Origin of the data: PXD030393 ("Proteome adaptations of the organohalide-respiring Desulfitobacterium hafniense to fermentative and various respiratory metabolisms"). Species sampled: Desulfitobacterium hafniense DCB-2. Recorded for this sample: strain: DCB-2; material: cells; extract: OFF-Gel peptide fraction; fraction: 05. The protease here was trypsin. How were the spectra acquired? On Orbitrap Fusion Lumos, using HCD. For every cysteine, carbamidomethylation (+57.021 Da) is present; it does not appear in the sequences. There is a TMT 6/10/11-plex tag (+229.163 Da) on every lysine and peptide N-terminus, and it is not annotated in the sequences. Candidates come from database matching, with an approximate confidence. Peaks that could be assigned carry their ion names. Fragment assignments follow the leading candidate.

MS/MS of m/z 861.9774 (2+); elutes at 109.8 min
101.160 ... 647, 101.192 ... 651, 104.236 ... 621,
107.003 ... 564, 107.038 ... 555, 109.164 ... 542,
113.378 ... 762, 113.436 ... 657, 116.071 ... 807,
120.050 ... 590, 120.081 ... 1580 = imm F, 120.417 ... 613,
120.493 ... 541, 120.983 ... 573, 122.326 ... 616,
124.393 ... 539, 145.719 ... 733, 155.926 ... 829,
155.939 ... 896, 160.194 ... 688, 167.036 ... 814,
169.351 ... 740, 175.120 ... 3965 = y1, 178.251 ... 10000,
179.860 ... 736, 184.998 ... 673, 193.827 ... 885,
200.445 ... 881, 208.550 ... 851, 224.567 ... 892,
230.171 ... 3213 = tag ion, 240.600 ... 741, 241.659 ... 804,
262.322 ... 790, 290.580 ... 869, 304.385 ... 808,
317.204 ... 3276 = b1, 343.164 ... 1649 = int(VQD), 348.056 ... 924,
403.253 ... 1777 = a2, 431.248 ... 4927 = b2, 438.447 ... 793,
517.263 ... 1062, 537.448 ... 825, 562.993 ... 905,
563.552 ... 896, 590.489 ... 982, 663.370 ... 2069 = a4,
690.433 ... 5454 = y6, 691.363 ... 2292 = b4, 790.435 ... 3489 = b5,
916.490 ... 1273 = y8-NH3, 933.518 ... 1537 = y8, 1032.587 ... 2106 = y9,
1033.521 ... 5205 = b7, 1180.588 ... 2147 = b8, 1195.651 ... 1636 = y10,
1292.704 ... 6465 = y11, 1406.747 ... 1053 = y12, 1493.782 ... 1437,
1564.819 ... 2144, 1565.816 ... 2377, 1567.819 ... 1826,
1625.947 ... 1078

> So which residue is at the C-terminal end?
Residue: arginine (R).

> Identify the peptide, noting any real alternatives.
1. SNPYVQDFIALAR, 0.99

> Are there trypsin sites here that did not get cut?
Count: 0.

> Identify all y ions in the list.
y1, y6, y8, y9, y10, y11 and y12.